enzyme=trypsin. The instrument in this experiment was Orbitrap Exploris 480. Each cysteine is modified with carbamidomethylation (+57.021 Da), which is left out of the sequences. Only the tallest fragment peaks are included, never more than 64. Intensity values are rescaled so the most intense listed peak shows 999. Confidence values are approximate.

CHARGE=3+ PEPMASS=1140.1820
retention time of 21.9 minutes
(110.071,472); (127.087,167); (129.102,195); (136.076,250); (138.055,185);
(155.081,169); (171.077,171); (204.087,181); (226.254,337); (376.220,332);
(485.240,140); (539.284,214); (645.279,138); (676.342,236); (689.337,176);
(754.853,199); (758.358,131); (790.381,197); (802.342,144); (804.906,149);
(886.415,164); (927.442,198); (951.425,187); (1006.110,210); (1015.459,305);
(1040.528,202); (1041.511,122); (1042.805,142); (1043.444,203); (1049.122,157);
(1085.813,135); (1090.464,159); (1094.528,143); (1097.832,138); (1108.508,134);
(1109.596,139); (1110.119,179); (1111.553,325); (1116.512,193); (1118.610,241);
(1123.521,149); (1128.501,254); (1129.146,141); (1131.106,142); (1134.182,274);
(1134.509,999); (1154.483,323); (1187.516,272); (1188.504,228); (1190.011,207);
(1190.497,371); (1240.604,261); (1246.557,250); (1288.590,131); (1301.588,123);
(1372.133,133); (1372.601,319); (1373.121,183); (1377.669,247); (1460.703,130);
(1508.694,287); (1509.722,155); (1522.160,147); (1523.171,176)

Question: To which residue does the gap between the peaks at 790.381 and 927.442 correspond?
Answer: Spacing 137.061 -> histidine (H), residue mass 137.059.

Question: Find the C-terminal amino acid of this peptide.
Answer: K (lysine).

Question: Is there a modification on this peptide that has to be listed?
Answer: No reportable modification.

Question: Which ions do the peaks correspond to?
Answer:
110.071,immonium H
129.102,y1-H2O
136.076,immonium Y
376.220,y3
485.240,b4
539.284,y4
676.342,y5
689.337,y11++
754.853,y12++
758.358,b6
790.381,y6
886.415,b7
927.442,y7
1015.459,b8
1040.528,y8
1094.528,y9-NH3
1111.553,y9
1116.512,y18++
1134.182,p-H2O+++
1134.509,p-NH3+++
1154.483,b19++
1187.516,b10
1190.011,b20++
1240.604,y10
1246.557,b21++
1377.669,y11
1508.694,y12
1522.160,b25++

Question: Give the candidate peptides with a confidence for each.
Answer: VDRNSWQEGDTYTCVVMHEALHNHYTQK
Chance of being right: 99%
Competing matches: none close

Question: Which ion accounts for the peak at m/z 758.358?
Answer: The identity of the m/z 758.358 peak is b6: the first 6 residues (VDRNSW), charge 1+.